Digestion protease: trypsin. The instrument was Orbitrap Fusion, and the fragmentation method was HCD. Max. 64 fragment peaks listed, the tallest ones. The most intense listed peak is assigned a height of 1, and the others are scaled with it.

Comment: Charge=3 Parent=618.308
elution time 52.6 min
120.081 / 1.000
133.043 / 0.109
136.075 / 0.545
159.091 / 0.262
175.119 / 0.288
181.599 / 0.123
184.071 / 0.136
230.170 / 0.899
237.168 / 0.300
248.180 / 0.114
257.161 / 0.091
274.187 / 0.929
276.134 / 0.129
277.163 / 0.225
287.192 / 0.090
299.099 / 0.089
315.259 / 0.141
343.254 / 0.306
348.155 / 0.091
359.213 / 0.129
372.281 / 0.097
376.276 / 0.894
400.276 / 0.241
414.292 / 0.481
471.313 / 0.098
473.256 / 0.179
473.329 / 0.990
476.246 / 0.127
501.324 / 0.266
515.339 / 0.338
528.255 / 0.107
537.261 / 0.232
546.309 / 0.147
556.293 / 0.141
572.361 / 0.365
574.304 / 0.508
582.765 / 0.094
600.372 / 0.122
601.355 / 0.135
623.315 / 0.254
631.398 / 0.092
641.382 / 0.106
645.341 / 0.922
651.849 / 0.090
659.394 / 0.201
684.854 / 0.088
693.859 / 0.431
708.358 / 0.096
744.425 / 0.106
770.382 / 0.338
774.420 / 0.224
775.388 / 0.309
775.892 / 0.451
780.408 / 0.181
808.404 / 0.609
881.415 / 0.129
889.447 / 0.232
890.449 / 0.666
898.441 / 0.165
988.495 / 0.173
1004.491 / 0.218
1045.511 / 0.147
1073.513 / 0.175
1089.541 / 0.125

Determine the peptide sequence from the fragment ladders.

For precursor m/z 618.308 and charge 3+: neutral mass 1851.902 Da.

y series, reading in from the C-terminus, initial value water plus a proton (19.018):
y1 175.119: +156.101 = R
y2 274.187: +99.068 = V
y4 476.246: +202.059 = perhaps A + M, or D + S (order unknown)
y5 623.315: +147.069 = F
y6 770.382: +147.067 = F
y7 898.441: +128.059 = Q
y8 1045.511: +147.070 = F
From the final y ion to the full peptide (MH+): 807.40 = a gap, not read here

b ladder, starting at 1.007 for a proton, read from the N-terminus:
b1 359.213: +358.206 = E with the terminal +229.16
b2 473.256: +114.043 = N
b3 574.304: +101.048 = T
b4 645.341: +71.037 = A
b5 808.404: +163.063 = Y

These steps get as far as (+229.16)-ENTAYFQFF[202.059]VR, leaving the gaps open.

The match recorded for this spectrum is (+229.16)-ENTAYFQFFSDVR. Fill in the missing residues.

202.059 = SD (calculated 202.059)
Its calculated mass is 1851.899 Da, and the precursor gives 1851.902.

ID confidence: 0.99
Marked peaks: 175.12 y1+, 274.19 y2+, 476.25 y4+, 623.32 y5+, 770.38 y6+, 898.44 y7+, 1045.51 y8+, 359.21 b1+, 473.26 b2+, 574.30 b3+, 645.34 b4+, 808.40 b5+, 257.16 y2-NH3+, 881.42 y7-NH3+, 556.29 b3-H2O+, 546.31 a3+, 780.41 a5+, 120.08 immonium F, 136.08 immonium Y, 230.17 intact tag